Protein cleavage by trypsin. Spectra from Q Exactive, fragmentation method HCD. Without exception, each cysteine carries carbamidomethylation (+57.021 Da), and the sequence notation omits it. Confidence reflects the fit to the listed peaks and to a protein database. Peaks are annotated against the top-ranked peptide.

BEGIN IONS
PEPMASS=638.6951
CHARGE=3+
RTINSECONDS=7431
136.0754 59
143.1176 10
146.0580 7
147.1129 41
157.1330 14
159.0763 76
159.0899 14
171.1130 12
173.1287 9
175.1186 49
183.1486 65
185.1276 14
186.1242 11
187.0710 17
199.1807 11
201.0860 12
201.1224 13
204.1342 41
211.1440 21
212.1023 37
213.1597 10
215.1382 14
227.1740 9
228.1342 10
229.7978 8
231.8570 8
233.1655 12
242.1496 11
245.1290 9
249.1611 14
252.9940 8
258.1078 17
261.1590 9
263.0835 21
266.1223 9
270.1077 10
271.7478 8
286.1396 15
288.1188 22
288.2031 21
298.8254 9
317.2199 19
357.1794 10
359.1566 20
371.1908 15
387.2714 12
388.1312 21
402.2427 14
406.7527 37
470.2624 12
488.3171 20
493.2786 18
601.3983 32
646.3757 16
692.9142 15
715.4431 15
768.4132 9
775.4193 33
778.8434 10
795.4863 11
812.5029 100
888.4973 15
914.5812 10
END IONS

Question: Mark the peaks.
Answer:
* 143.12 = a2
* 171.11 = b2
* 175.12 = y1
* 228.13 = b3
* 242.15 = internal-AGL
* 286.14 = internal-LGD
* 288.20 = y2
* 371.19 = internal-AGLE
* 387.27 = y3
* 406.75 = y7++
* 470.26 = b5
* 488.32 = y4
* 601.40 = y5
* 715.44 = y6
* 812.50 = y7

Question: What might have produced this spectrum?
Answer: {"VAGLESLGDLFPNLTVIR": 0.99}